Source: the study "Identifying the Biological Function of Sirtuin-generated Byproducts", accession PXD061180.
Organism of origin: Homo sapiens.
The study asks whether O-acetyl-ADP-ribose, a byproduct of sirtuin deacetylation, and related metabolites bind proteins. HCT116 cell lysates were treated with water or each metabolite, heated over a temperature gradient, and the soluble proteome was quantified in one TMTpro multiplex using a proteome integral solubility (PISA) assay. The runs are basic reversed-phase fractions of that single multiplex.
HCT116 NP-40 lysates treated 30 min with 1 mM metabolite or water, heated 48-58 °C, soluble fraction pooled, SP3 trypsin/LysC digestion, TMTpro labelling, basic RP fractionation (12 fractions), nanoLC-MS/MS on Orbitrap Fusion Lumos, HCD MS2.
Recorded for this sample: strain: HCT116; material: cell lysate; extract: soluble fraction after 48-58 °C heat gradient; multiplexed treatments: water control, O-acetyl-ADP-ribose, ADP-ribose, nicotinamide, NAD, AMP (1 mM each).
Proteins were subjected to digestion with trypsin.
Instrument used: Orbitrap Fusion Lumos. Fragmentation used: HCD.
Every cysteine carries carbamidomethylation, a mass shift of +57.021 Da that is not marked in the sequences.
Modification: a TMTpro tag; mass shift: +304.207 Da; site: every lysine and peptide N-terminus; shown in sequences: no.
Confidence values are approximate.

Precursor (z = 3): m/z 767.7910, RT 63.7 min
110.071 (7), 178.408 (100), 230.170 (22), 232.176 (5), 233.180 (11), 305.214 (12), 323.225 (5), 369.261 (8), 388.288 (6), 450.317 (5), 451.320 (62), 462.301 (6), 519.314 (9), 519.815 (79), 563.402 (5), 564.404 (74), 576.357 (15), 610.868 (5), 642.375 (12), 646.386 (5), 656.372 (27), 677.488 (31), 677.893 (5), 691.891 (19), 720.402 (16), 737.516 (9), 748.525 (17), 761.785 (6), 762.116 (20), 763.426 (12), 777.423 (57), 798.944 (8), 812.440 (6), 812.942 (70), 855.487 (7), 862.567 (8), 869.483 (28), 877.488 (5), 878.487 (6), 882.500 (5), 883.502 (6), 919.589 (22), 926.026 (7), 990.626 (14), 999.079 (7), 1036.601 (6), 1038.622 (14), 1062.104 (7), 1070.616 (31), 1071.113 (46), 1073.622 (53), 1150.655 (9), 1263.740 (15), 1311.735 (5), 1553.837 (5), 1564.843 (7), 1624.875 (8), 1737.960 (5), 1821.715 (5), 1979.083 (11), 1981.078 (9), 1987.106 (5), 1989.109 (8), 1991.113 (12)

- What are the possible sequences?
  - KWDICAGNAILK	almost certain

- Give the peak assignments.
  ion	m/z
b3^2+	519.82
y2	564.40
b9^2+	812.94
y1	451.32
b8^2+	777.42
y3	677.49
b10^2+	869.48
b5^2+	656.37
y6	919.59
precursor-NH3^3+	762.12
b6^2+	691.89
y4	748.53
b7^2+	720.40
b4^2+	576.36
y9	1263.74
b3	1038.62
y7	990.63
intact tag	305.21
y8	1150.66
b1	737.52
b1^2+	369.26
b9	1624.88
y5	862.57
b11^2+	926.03
y11	1564.84
b2^2+	462.30
precursor-H2O^3+	761.79
b8	1553.84
b10	1737.96
b5	1311.74

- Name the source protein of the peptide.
  Golgi-resident adenosine 3',5'-bisphosphate 3'-phosphatase (BPNT2, Q9NX62), residues 298 to 309.

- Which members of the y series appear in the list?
  y1, y2, y3, y4, y5, y6, y7, y8, y9 and y11.

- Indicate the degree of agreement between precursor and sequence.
  Calculated m/z: 767.7905; error: +0.7 ppm.

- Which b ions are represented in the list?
  b1, b2, b3, b4, b5, b6, b7, b8, b9, b10 and b11.